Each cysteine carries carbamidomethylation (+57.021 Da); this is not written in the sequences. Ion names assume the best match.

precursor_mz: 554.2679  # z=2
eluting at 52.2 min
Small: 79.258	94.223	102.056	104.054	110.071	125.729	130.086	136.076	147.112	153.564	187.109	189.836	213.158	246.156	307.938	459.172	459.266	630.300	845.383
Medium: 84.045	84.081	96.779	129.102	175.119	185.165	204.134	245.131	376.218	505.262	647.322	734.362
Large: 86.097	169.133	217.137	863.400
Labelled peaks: 175.119 [y1] | 246.156 [y2] | 459.266 [y4] | 647.322 [y6] | 734.362 [y7] | 863.400 [y8] | 245.131 [b2] | 630.300 [y6-NH3] | 845.383 [y8-H2O] | 217.137 [a2] | 84.045 [immonium E-H2O] | 86.097 [immonium L/I] | 102.056 [immonium E] | 104.054 [immonium M]
Assignment: LMESGMNVAR
Reliability: very high, 99%
Close rivals: none close
Theoretical neutral mass: 1106.5212 Da
Precursor error: -0.0 ppm
Share of listed intensity explained: 58%
Bonds covered: 6 of 9
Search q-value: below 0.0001
Source protein: Pyruvate kinase (pyk, P80885)
Protein's organism: Bacillus subtilis
Observed mass: 1106.521 Da
Stretches of unproven order: L1-M2, G5-M6, N7-V8

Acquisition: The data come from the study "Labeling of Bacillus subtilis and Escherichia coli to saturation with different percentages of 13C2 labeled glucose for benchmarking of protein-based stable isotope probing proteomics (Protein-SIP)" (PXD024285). Species listed for the study: Escherichia coli and Bacillus subtilis subsp. subtilis 6051-HGW. Conditions of this sample: strain: ATCC 6051; material: cells; medium: Bacillus minimal medium with glucose; treatment: glucose-2-13C labeling; dose: 0% 13C2 glucose (natural abundance). Protein cleavage by trypsin. MS2 spectra: HCD, acquired on Q Exactive Plus.